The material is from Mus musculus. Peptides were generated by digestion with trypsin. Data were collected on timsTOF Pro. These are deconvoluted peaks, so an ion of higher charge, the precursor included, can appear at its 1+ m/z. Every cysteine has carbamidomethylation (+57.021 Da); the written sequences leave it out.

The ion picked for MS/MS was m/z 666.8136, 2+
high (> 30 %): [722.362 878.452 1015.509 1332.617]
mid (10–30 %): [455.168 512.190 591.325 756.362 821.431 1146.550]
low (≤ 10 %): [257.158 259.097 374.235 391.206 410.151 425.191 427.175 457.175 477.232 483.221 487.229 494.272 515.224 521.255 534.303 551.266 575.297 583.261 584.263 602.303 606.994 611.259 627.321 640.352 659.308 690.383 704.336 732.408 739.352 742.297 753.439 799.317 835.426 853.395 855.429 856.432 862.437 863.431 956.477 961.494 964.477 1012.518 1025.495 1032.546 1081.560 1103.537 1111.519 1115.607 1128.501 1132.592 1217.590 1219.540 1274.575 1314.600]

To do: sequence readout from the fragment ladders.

With m/z 666.8136 and charge 2+, the precursor has a neutral mass of 1331.613 Da.

The y series is read from the C-terminus and starts from water plus a proton (19.018):
y ion 534.303: +515.285 = unidentified residues
y ion 591.325: +57.022 = G
y ion 722.362: +131.037 = M
y ion 821.431: +99.069 = V
y ion 878.452: +57.021 = G
y ion 1015.509: +137.057 = H
y ion 1146.550: +131.041 = M
y ion 1217.590: +71.040 = A
How far from the last y ion to MH+? 115.03 = D

b series | from N-terminus | start H+ (1.007):
b ion 455.168: +454.161 = unidentified residues
b ion 512.190: +57.022 = G
b ion 611.259: +99.069 = V
b ion 742.297: +131.038 = M
b ion 799.317: +57.020 = G
Gap between the last b ion and the whole peptide (MH+, less water): 515.29 = unidentified residues

Result: DAMHGVMG[515.285 Da], incomplete where a mass is shown.

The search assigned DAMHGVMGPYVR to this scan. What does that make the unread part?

515.285: PYVR, 515.286 by calculation
Total: 1331.611 Da calculated, 1331.613 Da from the precursor.

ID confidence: 99%
Marked peaks: 534.303 -> y4, 591.325 -> y5, 722.362 -> y6, 821.431 -> y7, 878.452 -> y8, 1015.509 -> y9, 1146.550 -> y10, 1217.590 -> y11, 455.168 -> b4, 512.190 -> b5, 611.259 -> b6, 742.297 -> b7, 799.317 -> b8, 257.158 -> y2-NH3, 427.175 -> a4, 583.261 -> a6, 1332.617 -> precursor